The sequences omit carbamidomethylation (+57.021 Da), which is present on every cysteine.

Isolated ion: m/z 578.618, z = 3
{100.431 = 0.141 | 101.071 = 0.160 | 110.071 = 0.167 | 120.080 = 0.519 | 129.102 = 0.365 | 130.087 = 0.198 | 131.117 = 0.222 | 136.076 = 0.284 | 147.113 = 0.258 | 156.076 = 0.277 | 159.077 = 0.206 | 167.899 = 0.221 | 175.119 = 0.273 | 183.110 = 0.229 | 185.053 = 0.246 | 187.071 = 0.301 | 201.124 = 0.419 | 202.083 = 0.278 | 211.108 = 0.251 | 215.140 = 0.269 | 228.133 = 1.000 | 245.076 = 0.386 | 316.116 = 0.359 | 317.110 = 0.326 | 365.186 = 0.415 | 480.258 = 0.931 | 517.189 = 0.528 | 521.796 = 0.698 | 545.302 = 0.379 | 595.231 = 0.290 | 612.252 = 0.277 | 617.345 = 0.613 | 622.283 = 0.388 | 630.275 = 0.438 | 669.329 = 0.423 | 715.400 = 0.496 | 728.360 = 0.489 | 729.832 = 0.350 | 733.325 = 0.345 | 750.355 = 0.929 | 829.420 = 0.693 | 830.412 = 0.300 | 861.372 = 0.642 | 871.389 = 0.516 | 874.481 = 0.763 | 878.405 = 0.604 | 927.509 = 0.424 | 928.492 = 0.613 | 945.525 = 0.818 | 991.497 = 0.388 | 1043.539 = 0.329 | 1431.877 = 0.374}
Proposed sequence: SNDEALILQQEM[Oxidation]QAK (99%)
Formula: C71H120N20O28S
Theoretical neutral mass: 1732.8302 Da
Intensity explained: 32%
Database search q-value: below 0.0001
Source protein: RNA helicase (TGME49_298020, S8GUE5)
Species: Toxoplasma gondii
Measured neutral mass: 1732.832 Da
Fragment matches: 101.071 is imm Q | 129.102 is y_1-H2O | 130.087 is y_1-NH3 | 147.113 is y_1 | 185.053 is b_2-NH3 | 201.124 is y_2-NH3 | 202.083 is b_2 | 316.116 is int(DEA) | 317.110 is b_3 | 517.189 is b_5 | 622.283 is y_5 | 630.275 is b_6 | 733.325 is y_6-NH3 | 750.355 is y_6 | 861.372 is y_7-NH3 | 878.405 is y_7 | 991.497 is y_8

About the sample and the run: Sample origin: Toxoplasma gondii ME49. Cleavage enzyme: trypsin. MS instrument: Orbitrap Eclipse.